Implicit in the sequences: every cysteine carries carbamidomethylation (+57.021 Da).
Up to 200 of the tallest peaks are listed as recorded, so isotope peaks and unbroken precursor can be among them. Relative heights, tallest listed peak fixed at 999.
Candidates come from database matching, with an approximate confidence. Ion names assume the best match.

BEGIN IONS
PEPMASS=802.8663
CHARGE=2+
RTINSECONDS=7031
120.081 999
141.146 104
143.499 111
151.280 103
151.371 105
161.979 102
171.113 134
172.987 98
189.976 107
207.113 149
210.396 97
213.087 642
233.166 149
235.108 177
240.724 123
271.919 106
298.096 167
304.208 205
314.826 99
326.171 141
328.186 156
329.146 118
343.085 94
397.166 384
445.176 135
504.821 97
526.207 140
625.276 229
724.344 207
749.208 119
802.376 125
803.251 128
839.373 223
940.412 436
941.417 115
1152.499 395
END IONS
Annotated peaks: b2 +CH (298.096), b3 +V (397.166), b4 +E (526.207), b5 +V (625.276), b6 +V (724.344), b7 +D (839.373), b8 +T (940.412), b10 +PD (1152.499), internal FS-CO (207.113), internal PD (213.087), internal FS (235.108), internal PDI (326.171), internal VEV (328.186), immonium F (120.081), b8 M+1 (941.417)
Best hit: CHVEVVDTPDIFSS (0.99)
PTMs: only the fixed ones; Formula: C69H105N17O25S; Matched intensity: 65%; Backbone bonds with an ion: 8 of 13; Species: Homo sapiens; Precursor neutral mass: 1603.718 Da; Termini: one end was not made by the enzyme; Residues the ladder does not order: C1-H2, P9-D10, I11-S14

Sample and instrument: Taxonomy: Homo sapiens. Sample conditions: material: brain microvessels; extract: tryptic peptides (FASP). The sample was digested using trypsin. The fragmentation method was HCD, and the measurements were made on Q Exactive HF.